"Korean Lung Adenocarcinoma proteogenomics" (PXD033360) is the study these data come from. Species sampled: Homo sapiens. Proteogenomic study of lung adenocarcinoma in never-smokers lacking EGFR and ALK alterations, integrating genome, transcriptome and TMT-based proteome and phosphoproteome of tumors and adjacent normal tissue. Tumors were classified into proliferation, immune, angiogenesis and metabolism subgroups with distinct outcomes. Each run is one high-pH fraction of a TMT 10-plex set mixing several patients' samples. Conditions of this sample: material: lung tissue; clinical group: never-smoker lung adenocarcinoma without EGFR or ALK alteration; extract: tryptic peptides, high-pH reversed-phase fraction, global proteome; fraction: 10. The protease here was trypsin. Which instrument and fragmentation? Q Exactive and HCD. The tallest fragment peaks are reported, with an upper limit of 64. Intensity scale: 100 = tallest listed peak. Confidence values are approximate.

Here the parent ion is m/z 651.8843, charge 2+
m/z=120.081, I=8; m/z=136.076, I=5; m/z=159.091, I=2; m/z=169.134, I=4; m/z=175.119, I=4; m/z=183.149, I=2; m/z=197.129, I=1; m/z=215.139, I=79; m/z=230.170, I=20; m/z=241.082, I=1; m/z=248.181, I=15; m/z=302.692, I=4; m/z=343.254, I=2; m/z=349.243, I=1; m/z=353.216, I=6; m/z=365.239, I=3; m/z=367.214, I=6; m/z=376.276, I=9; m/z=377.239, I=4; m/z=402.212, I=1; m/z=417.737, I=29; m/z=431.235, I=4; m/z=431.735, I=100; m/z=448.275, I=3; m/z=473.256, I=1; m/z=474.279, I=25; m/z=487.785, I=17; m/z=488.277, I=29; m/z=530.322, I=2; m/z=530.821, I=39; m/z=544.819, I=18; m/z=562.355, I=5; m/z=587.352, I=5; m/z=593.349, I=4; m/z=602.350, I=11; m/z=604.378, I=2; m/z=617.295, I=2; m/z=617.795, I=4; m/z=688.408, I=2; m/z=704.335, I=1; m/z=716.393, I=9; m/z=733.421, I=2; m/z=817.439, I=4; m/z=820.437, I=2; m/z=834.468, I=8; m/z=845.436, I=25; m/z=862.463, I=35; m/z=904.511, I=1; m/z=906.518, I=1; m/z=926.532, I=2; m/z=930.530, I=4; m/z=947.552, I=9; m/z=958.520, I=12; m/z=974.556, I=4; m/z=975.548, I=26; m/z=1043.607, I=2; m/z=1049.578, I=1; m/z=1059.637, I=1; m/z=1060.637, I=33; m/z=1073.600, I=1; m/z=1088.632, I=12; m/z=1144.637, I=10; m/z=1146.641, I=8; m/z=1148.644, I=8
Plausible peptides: {"(tmt)-FAREEIIPV": 0.99}
PTMs: a TMT 6/10/11-plex tag on the N-terminus | Elemental formula: C58[13C]4H100N13[15N]O16 | Error: -0.4 ppm | Explained intensity: 64% | Backbone bonds with an ion: 8 of 8 | Protein: Medium-chain specific acyl-CoA dehydrogenase, mitochondrial (ACADM, P11310) | Species: Homo sapiens | Precursor neutral mass: 1301.754 Da | Cleavage: one end was not made by the enzyme
Labelled peaks: 215.139 y2; 926.532 y8; 377.239 b1; 448.275 b2; 604.378 b3; 733.421 b4; 367.214 b4²⁺; 862.463 b5; 431.735 b5²⁺; 975.548 b6; 488.277 b6²⁺; 1088.632 b7; 544.819 b7²⁺; 593.349 b8²⁺; 197.129 y2-H2O; 587.352 b3-NH3; 716.393 b4-NH3; 845.436 b5-NH3; 958.520 b6-NH3; 349.243 a1; 834.468 a5; 947.552 a6; 1060.637 a7; 120.081 Imm-F; 230.170 tag ion